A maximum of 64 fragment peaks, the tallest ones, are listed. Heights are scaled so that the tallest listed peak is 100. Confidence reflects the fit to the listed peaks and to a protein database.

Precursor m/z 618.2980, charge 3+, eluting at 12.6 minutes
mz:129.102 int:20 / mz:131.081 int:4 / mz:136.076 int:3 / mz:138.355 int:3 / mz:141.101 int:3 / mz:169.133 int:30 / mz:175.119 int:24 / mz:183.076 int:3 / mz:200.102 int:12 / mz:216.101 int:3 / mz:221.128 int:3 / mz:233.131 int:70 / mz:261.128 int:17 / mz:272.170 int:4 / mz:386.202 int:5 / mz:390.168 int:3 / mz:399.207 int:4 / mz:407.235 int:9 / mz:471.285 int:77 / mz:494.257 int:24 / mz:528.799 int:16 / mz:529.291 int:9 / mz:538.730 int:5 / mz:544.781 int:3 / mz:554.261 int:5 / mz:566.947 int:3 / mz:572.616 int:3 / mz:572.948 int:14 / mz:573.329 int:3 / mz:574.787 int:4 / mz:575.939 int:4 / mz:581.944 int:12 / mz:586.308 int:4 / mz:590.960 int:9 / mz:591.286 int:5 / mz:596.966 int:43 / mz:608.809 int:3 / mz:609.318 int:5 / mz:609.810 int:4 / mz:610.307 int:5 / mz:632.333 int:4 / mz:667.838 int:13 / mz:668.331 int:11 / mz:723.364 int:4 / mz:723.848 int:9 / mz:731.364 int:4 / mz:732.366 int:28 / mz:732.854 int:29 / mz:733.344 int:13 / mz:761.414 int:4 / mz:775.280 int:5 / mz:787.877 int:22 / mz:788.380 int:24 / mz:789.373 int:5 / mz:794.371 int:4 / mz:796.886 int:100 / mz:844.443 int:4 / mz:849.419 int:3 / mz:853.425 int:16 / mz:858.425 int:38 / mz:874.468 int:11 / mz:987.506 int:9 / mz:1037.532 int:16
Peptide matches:
- M[Oxidation]IEEYDDKRRPQEK (99%)
Modifications: oxidation on M1
Monoisotopic mass: 1851.8785 Da
Cleavages seen: 9 of 13
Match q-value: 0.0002
From protein: Plastin-2 (A0A7M7H9A6)
Protein positions: 50-63
Measured neutral mass: 1851.872 Da
Interpreted peaks:
y(1)-H2O: 129.10
imm(Y): 136.08
a(2): 233.13
b(2): 261.13
y(3)-H2O: 386.20
b(3): 390.17
y(6)²⁺: 407.24
y(7)²⁺: 471.29
y(8)²⁺: 528.80
y(9)²⁺: 586.31
p-CH4SO³⁺: 596.97
y(10)²⁺: 667.84
y(11)-H2O²⁺: 723.36
y(11)-NH3²⁺: 723.85
y(11)²⁺: 732.37
y(12)-H2O²⁺: 787.88
y(12)-NH3²⁺: 788.38
b(12)²⁺: 789.37
y(12)²⁺: 796.89
y(13)²⁺: 853.43

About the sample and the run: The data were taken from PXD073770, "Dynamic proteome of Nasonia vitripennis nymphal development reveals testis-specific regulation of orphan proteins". The biological source of the sample is Nasonia vitripennis. Proteins were digested with trypsin. Measurements were performed with Q Exactive HF as the instrument.